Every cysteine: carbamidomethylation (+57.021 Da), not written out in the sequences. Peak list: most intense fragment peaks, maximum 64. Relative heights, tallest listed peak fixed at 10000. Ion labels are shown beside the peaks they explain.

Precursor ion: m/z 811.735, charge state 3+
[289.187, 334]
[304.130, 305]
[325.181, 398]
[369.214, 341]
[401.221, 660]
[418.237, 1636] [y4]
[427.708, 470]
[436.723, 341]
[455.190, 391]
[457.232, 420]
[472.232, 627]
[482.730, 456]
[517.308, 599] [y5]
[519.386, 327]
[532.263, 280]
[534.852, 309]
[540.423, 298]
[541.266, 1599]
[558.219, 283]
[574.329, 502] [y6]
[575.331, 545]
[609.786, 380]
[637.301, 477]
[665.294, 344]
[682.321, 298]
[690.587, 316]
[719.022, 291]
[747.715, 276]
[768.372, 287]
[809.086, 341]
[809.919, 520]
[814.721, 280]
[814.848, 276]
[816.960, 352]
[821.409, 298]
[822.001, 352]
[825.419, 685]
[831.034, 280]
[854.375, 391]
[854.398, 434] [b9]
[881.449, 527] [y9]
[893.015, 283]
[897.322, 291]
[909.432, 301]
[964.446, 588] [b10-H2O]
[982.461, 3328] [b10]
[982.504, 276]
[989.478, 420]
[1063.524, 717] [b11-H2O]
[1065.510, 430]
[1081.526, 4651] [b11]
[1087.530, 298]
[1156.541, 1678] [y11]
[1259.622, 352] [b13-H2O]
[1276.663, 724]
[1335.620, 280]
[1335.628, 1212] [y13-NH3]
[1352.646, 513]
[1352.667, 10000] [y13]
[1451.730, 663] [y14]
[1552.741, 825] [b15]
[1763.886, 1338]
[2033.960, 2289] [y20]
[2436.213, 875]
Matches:
  ATVQGPDGQQVPVQM(ox)GSYGVGVSR	good, 90%
Chemical formula: C102H165N31O36S; Theoretical neutral mass: 2432.1754 Da; Cleavages seen: 9 of 23; Protein match: Proline--tRNA ligase (proS, B8GWT1); Location: 299-322; Organism: Caulobacter vibrioides; Neutral mass: 2432.183 Da

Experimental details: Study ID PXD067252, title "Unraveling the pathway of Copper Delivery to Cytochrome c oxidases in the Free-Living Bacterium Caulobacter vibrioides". The analysed material came from Caulobacter vibrioides NA1000. Digestion: trypsin. Instrument = timsTOF Pro.